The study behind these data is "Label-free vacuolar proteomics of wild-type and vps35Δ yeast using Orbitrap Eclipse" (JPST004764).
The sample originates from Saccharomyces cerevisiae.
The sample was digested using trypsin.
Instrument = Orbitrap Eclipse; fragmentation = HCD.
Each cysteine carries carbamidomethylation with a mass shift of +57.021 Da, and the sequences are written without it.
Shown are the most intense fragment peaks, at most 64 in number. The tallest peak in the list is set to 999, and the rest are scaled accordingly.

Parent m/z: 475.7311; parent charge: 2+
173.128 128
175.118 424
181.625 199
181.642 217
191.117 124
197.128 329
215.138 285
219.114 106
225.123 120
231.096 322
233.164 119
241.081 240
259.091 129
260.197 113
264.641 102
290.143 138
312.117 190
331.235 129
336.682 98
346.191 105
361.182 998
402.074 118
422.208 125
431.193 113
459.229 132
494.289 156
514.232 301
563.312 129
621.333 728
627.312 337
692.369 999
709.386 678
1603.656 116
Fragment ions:
mz,ion
692.369,y6+
361.182,y3+
621.333,y5+
175.118,y1+
231.096,a2+
241.081,b2-H2O+
312.117,b3-H2O+
290.143,y2+
259.091,b2+
Rank 1: EEAFLADR (almost certain, 99%)
PTMs: none
Elemental formula: C41H63N11O15
Precursor error: -3.0 ppm
Bonds covered: 5 of 7
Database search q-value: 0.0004
Protein: Cell morphogenesis protein PAG1 (TAO3, P40468)
Organism: Saccharomyces cerevisiae